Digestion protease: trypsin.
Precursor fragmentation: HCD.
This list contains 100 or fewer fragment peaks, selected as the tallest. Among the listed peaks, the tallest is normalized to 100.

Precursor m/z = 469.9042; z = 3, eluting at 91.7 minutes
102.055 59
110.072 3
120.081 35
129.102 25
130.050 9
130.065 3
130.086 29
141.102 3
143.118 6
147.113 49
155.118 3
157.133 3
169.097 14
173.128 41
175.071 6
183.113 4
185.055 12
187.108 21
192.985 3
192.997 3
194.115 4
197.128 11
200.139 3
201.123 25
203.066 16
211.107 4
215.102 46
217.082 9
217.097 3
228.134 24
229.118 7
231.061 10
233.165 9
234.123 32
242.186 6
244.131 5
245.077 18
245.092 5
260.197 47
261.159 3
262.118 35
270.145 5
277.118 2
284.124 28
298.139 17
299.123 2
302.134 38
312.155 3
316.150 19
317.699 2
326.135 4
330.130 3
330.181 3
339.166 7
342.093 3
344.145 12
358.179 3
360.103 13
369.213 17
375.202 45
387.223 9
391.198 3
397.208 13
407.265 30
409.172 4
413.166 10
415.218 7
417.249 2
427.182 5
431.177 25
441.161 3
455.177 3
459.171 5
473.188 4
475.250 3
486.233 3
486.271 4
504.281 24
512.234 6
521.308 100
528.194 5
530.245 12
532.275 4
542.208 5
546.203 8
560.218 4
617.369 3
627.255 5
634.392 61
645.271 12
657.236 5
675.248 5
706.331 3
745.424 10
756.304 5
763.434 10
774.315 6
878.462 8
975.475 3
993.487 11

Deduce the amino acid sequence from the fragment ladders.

In neutral form, the 3+ precursor at m/z 469.9042 has a mass of 1406.691 Da.

y series read C-terminus first; origin at water plus a proton (19.018):
y1 147.113: +128.095 = K
y2 260.197: +113.084 = L/I
y3 407.265: +147.068 = F
y4 521.308: +114.043 = N
y5 634.392: +113.084 = L/I
y6 763.434: +129.042 = E
y7 878.462: +115.028 = D
y8 993.487: +115.025 = possibly D
Gap between the last y ion and the whole peptide (MH+): 414.21 = a gap, left open

b series, N-terminal end first, starting from the mass of a proton (1.007):
b2 215.102: +214.095 = perhaps D + V (order unknown)
b3 302.134: +87.032 = S
b4 415.218: +113.084 = L/I
b5 530.245: +115.027 = possibly D
b6 645.271: +115.026 = D
b7 774.315: +129.044 = E

What the steps support is <214.095>SL<115.027>DELNFLK; they leave the rest open. Leu and Ile weigh the same, so both are written L.

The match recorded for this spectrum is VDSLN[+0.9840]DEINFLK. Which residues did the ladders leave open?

214.095 Da is VD, whose residues add up to 214.095.
115.027 Da is N[+0.9840], whose residues add up to 115.027.
Peptide mass: 1406.693 Da (calculated).

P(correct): 99%
Annotated peaks: {"immonium E": 102.055, "immonium F": 120.081, "y1-H2O": 129.102, "y1-NH3": 130.086, "y1": 147.113, "internal-SL-CO": 173.128, "internal-DS-CO": 175.071, "internal-SL-H2O": 183.113, "internal-DS-H2O": 185.055, "a2": 187.108, "internal-IN-CO": 200.139, "internal-SL": 201.123, "internal-DS": 203.066, "b2": 215.102, "internal-DE-CO": 217.082, "internal-IN": 228.134, "internal-LN[+0.9840]": 229.118, "internal-N[+0.9840]D": 231.061, "internal-NF-CO": 234.123, "y2-H2O": 242.186, "internal-DE": 245.077, "y2": 260.197, "y4^2": 261.159, "internal-NF": 262.118, "b3-H2O": 284.124, "internal-DSL-H2O": 298.139, "b3": 302.134, "internal-DSL": 316.150, "y5^2": 317.699, "internal-N[+0.9840]DE-H2O": 342.093, "internal-LN[+0.9840]D": 344.145, "internal-N[+0.9840]DE": 360.103, "internal-INF": 375.202, "a4": 387.223, "b4-H2O": 397.208, "y3": 407.265, "b4": 415.218, "internal-DSLN[+0.9840]": 431.177, "internal-LN[+0.9840]DE": 473.188, "y4-NH3": 504.281, "b5-H2O": 512.234, "y4": 521.308, "b5": 530.245, "y5-NH3": 617.369, "y5": 634.392, "b6": 645.271, "y6-H2O": 745.424, "b7-H2O": 756.304, "y6": 763.434, "b7": 774.315, "y7": 878.462, "y8-H2O": 975.475, "y8": 993.487}